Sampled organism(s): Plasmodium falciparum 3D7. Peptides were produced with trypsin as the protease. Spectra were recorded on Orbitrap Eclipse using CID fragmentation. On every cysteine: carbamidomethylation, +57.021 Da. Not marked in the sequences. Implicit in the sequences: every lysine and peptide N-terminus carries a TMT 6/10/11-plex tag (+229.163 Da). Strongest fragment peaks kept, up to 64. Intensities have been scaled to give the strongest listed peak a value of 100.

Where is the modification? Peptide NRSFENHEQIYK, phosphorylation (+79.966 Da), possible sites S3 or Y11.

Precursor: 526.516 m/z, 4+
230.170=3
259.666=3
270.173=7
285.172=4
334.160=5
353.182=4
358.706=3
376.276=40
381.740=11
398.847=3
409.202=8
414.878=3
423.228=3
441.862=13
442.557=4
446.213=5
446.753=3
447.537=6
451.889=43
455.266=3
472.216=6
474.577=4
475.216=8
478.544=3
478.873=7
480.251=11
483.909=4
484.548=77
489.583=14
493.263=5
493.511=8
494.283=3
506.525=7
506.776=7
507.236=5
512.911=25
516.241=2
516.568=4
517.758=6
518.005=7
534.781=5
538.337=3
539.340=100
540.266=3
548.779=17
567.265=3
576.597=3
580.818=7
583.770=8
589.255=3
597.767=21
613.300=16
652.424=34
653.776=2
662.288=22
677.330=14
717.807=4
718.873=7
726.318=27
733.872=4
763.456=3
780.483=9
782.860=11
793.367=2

The modification lies on S3, hence NRS(+79.97)FENHEQIYK. b9³⁺ at 484.548, y2 at 539.340 and y3 at 652.424 will fit S3 but will not fit Y11.

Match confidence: 0.99
Peak assignments: 230.170 -> tag ion; 270.173 -> y2²⁺; 285.172 -> b3-H3PO4²⁺; 334.160 -> b3²⁺; 358.706 -> b4-H3PO4²⁺; 376.276 -> y1; 398.847 -> b7³⁺; 423.228 -> b5-H3PO4²⁺; 441.862 -> b8³⁺; 446.753 -> y5-NH3²⁺; 455.266 -> y5²⁺; 472.216 -> b5²⁺; 480.251 -> b6-H3PO4²⁺; 484.548 -> b9³⁺; 539.340 -> y2; 548.779 -> b7-H3PO4²⁺; 576.597 -> b11³⁺; 580.818 -> y7²⁺; 589.255 -> b7-NH3²⁺; 597.767 -> b7²⁺; 613.300 -> b8-H3PO4²⁺; 652.424 -> y3; 653.776 -> b8-NH3²⁺; 662.288 -> b8²⁺; 677.330 -> b9-H3PO4²⁺; 717.807 -> b9-NH3²⁺; 718.873 -> y9²⁺; 726.318 -> b9²⁺; 733.872 -> b10-H3PO4²⁺; 763.456 -> y4-NH3; 780.483 -> y4; 782.860 -> b10²⁺; 793.367 -> y10-H2O²⁺